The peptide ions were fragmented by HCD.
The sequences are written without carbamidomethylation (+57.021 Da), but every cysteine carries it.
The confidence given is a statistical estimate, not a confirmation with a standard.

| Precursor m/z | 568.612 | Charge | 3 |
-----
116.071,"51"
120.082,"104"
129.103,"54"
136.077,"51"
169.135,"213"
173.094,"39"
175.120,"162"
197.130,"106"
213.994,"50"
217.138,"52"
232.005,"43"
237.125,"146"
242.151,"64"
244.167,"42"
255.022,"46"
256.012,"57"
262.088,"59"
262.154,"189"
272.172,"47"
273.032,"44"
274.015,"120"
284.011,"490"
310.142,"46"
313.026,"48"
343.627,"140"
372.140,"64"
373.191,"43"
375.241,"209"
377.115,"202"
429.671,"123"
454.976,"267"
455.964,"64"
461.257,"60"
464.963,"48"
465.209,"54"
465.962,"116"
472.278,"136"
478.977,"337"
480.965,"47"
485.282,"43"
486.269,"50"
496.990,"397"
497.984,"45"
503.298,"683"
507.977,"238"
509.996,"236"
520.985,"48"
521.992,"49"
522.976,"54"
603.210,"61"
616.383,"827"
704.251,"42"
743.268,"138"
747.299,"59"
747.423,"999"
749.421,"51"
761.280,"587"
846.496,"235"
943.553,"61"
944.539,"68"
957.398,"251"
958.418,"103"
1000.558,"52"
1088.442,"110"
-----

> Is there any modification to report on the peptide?
Yes, it carries oxidation on M1.

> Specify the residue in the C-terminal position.
The residue is arginine (R).

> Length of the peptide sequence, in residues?
Length: 15 residues.

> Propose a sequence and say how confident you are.
M[Oxidation]NDPETGPVMLQISR (99%)

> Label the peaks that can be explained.
internal PV-CO = 169.135 | y1 = 175.120 | internal PV = 197.130 | internal LQ = 242.151 | b2 = 262.088 | y2 = 262.154 | internal MLQ = 373.191 | y3 = 375.241 | b3 = 377.115 | y8++ = 472.278 | y4-H2O = 485.282 | y4-NH3 = 486.269 | y4 = 503.298 | b5 = 603.210 | y5 = 616.383 | b6 = 704.251 | b7-H2O = 743.268 | y6 = 747.423 | b7 = 761.280 | y7 = 846.496 | y8 = 943.553 | b9 = 957.398 | y9 = 1000.558 | b10 = 1088.442

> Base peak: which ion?
m/z 747.423 is labelled y6, which refers to the last 6 residues (MLQISR), charge 1+.